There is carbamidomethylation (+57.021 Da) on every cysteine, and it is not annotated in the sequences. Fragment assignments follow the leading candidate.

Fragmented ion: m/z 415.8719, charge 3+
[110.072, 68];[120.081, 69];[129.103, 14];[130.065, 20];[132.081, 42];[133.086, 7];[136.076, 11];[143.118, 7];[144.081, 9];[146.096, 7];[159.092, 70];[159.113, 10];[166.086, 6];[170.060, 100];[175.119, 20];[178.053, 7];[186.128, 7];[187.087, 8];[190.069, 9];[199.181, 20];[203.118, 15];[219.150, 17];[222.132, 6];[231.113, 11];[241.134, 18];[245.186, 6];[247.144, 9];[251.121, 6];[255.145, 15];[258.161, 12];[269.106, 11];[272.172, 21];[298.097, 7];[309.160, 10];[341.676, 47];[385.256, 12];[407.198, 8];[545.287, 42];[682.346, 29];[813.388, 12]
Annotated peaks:
110.072  imm(H)
120.081  imm(F)
159.092  imm(W)
175.119  y1
219.150  VF-CO internal
247.144  VF internal
255.145  y2-NH3
258.161  a2
269.106  MH internal
272.172  y2
298.097  HC internal
341.676  y5(2+)
385.256  y3
407.198  y6(2+)
545.287  y4
682.346  y5
813.388  y6
Ranking:
  WVFMHCLPR (firm)
PTMs: only the fixed ones
Molecular formula: C58H84N16O11S2
Intensity explained: 57%
Residues whose order the peaks leave open: W1-F3

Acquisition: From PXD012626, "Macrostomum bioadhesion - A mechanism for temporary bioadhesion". The sample analysed here came from Macrostomum lignano. Conditions of this sample: strain: DV1. The enzyme used for digestion was trypsin. The measurements used Q Exactive as the mass spectrometer and HCD for fragmentation.